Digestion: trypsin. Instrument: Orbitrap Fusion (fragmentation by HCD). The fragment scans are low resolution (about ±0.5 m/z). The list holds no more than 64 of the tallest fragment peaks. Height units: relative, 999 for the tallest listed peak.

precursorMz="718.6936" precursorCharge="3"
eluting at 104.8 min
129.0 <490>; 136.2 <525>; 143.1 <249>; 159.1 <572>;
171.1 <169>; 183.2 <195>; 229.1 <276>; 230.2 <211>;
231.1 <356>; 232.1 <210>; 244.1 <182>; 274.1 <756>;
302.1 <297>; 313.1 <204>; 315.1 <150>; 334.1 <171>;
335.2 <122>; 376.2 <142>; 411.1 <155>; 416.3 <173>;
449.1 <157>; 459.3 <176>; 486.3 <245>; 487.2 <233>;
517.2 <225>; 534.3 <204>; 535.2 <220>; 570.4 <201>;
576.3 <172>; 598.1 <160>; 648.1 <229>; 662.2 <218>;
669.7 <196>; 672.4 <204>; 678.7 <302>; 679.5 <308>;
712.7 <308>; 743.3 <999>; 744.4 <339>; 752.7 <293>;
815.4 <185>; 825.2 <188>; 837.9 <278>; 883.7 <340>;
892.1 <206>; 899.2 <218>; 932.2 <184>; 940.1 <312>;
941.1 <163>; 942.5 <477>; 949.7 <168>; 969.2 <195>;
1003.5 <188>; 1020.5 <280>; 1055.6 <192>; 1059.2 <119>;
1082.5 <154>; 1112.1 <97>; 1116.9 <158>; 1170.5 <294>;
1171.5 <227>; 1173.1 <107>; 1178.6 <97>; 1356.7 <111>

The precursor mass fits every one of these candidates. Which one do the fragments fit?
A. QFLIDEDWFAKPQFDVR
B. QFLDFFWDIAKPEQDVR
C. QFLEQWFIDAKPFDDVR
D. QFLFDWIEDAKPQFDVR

Option B. Matched b and y ions stand at 4 for A, 12 for B, 6 for C and 6 for D.

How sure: 99%
Assigned peaks:
159.1 immonium W
274.1 y2
517.2 y4
678.7 y11^2+
712.7 precursor-18^3+
743.3 y6
744.4 y6 13C
752.7 y12^2+
883.7 y14^2+ or b14^2+
940.1 y15^2+
942.5 y8
1055.6 y9
1170.5 y10
1171.5 y10 13C
1356.7 y11